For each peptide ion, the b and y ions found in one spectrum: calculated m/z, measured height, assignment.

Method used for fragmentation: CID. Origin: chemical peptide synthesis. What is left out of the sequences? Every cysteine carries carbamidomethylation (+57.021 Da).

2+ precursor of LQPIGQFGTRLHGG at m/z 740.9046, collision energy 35
242.15 ... 20 b2 | 270.12 ... 10 y3 | 509.31 ... 30 b5 | 515.26 ... 30 y10^2 |
539.30 ... 20 y5 | 571.81 ... 10 y11^2 | 620.33 ... 999 y12^2 | 637.37 ... 20 b6 |
640.35 ... 30 y6 | 674.88 ... 100 b12^2 | 684.36 ... 20 y13^2 | 697.37 ... 50 y7 |
703.39 ... 20 b13^2 | 841.46 ... 10 b8 | 844.44 ... 60 y8 | 972.50 ... 40 y9 |
1029.52 ... 100 y10 | 1098.61 ... 20 b10 | 1142.61 ... 10 y11 | 1211.69 ... 30 b11 |
1239.66 ... 180 y12

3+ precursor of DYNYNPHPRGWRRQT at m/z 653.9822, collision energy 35
279.10 ... 222 b2 | 393.14 ... 222 b3 | 402.22 ... 222 y6^2 | 528.79 ... 222 y8^2 |
556.20 ... 333 b4 | 597.32 ... 111 y9^2 | 645.85 ... 222 y10^2 | 702.87 ... 666 y11^2 |
767.30 ... 111 b6 | 784.40 ... 777 y12^2 | 841.42 ... 999 y13^2 | 856.91 ... 222 b13^2 |
920.94 ... 111 b14^2

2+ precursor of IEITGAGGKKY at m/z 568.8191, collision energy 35
182.08 ... 40 y1 | 243.13 ... 829 b2 | 310.18 ... 180 y2 | 340.69 ... 40 y7^2 |
356.22 ... 140 b3 | 391.21 ... 90 y8^2 | 438.27 ... 100 y3 | 447.76 ... 999 y9^2 |
457.27 ... 120 b4 | 478.28 ... 360 b10^2 | 495.29 ... 80 y4 | 512.28 ... 290 y10^2 |
514.29 ... 30 b5 | 552.31 ... 310 y5 | 585.32 ... 100 b6 | 623.35 ... 160 y6 |
642.35 ... 30 b7 | 680.37 ... 679 y7 | 699.37 ... 40 b8 | 781.42 ... 929 y8 |
827.46 ... 140 b9 | 894.50 ... 819 y9 | 955.56 ... 120 b10 | 1023.55 ... 80 y10

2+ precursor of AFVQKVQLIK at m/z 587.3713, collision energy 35
219.11 ... 360 b2 | 260.20 ... 110 y2 | 300.71 ... 20 y5^2 | 318.18 ... 180 b3 |
364.76 ... 20 y6^2 | 373.28 ... 160 y3 | 401.23 ... 30 b7^2 | 428.78 ... 40 y7^2 |
446.24 ... 130 b4 | 457.78 ... 30 b8^2 | 478.32 ... 999 y8^2 | 501.34 ... 400 y4 |
514.32 ... 30 b9^2 | 551.85 ... 280 y9^2 | 574.33 ... 80 b5 | 600.41 ... 589 y5 |
673.40 ... 240 b6 | 728.50 ... 659 y6 | 801.46 ... 170 b7 | 856.56 ... 599 y7 |
914.55 ... 360 b8 | 955.63 ... 360 y8 | 1027.63 ... 579 b9